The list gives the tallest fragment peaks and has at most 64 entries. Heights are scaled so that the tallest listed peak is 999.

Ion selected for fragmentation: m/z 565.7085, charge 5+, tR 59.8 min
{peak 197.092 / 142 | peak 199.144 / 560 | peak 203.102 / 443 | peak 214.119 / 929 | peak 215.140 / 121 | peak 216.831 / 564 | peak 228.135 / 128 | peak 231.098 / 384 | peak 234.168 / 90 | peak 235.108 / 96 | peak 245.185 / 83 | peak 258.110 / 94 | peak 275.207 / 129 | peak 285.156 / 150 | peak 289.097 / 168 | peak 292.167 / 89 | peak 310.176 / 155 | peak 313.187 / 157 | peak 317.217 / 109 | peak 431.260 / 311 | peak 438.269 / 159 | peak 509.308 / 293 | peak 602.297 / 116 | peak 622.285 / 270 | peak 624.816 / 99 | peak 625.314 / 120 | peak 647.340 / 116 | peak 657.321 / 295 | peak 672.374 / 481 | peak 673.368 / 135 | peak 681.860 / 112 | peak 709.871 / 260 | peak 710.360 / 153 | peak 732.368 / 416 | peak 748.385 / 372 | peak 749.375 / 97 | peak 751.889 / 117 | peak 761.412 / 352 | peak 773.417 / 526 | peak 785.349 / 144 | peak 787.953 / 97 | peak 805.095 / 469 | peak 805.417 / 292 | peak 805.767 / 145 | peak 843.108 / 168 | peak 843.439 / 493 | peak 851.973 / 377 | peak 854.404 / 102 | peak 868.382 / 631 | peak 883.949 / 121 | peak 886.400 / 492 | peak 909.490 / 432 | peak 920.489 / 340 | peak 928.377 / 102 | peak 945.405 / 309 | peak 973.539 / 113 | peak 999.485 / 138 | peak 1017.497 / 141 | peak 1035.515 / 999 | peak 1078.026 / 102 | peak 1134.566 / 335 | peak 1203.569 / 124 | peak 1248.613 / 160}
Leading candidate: VVVNMGAAHKN[+0.9840]QAYRPLLLTTDNGIK, favoured, 75%; else VVVNMGAAHKNQ[+0.9840]AYRPLLLTTDNGIK, outside chance, 10%
These differ only in where the modification sits.
Observed mass: 2823.506 Da
Peak labels (first sequence):
199.14,b2+
285.16,NGI internal
313.19,VVN internal
317.22,y3+
431.26,y4+
647.34,y6+
748.39,y7+
761.41,y21+++
787.95,y14++
805.10,y22+++
843.11,y23+++
843.44,y23+++ isotope
851.97,y15++
909.49,y16++
973.54,y17++

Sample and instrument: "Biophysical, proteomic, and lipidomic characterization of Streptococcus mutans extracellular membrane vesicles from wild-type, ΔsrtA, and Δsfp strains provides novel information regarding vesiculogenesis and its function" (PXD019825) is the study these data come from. The sample material stems from Streptococcus mutans serotype C. The digestion used trypsin. Source instrument: Q Exactive HF.